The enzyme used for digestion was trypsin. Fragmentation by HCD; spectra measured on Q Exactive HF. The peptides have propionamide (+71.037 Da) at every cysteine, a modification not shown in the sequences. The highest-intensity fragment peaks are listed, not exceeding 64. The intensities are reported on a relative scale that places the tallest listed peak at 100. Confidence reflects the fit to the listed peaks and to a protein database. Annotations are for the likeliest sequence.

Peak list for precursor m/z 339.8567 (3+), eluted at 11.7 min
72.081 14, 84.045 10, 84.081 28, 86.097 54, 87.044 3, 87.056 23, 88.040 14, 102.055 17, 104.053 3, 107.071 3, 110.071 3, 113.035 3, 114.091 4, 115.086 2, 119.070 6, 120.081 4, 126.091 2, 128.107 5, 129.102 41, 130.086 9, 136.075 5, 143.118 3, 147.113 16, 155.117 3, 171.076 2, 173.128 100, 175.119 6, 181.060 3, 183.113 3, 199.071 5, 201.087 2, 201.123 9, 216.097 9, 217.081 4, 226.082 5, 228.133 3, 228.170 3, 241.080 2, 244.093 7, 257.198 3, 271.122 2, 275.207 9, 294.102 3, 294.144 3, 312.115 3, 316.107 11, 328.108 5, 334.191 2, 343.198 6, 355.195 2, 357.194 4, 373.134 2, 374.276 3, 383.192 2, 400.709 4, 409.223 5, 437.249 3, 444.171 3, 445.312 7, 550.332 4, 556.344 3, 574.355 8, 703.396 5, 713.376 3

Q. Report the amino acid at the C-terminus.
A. K = lysine.

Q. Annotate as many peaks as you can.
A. 147.113 y1 +K; 275.207 y2 +K; 374.276 y3 +V; 445.312 y4 +A; 574.355 y5 +E; 703.396 y6 +E; 409.223 y7^2+ +N; 201.123 b2 +SL; 129.102 y1-H2O; 130.086 y1-NH3; 257.198 y2-H2O; 556.344 y5-H2O; 343.198 y6-H2O^2+; 400.709 y7-NH3^2+; 183.113 b2-H2O; 173.128 a2; 201.087 internal EA; 216.097 internal NE-CO; 226.082 internal NE-H2O; 228.133 internal LN; 228.170 internal VK; 244.093 internal NE; 373.134 internal NEE; 444.171 internal NEEA; 72.081 imm. V; 84.045 imm. E-H2O; 84.081 imm. K-NH3; 86.097 imm. L/I; 87.056 imm. N; 102.055 imm. E

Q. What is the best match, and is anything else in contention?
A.
* SLNEEAVKK - 99%

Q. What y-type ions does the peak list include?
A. y1, y2, y3, y4, y5, y6 and y7.

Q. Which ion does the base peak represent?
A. m/z 173.128 is a2: the first 2 residues (SL), charge 1+, minus CO.

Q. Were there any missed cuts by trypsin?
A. After K8; 1 in total.

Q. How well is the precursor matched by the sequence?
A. Computed m/z 339.8574, giving -1.9 ppm error.